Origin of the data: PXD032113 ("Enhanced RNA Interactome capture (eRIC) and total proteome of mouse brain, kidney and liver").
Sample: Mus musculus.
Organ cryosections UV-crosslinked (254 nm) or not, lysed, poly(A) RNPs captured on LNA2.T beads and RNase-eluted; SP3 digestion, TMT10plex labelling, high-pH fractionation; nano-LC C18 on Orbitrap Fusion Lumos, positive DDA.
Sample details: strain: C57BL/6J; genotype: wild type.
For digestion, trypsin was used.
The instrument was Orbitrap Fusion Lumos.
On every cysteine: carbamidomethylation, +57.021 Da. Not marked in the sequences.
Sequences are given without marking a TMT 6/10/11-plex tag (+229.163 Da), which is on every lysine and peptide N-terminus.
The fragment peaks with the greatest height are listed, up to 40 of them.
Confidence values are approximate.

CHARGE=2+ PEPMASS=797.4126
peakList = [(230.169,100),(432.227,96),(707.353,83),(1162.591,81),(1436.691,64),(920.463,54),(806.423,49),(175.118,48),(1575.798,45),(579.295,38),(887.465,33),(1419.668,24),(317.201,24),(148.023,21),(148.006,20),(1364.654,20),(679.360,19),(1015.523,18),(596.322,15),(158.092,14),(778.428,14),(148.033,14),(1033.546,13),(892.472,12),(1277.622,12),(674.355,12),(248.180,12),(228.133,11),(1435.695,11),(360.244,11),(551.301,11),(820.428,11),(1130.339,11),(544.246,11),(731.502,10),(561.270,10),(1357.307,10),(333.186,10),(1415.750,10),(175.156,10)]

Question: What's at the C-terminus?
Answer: Arginine, written R.

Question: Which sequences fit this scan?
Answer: SDFQVNLNNASR, 99%

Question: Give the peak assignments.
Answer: y1-17 158.09, y1 175.12, QV internal 228.13, tag ion 230.17, b1 317.20, y3 333.19, b2 432.23, y5-17 544.25, a3 551.30, y5 561.27, b3 579.30, y6 674.36, a4 679.36, b4 707.35, a5 778.43, b5 806.42, y8 887.47, a6 892.47, b6 920.46, y9 1015.52, b7 1033.55, y10 1162.59, y11 1277.62

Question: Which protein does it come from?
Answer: Catenin delta-1 (Ctnnd1, P30999), residues 847 to 858.

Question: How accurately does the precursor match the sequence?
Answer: Expected m/z 797.4128; deviation -0.2 ppm.

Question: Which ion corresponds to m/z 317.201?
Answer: You are looking at b1 at m/z 317.201, which corresponds to the first residue (S), charge 1+.

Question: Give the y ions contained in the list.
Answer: y1, y3, y5, y6, y8, y9, y10 and y11.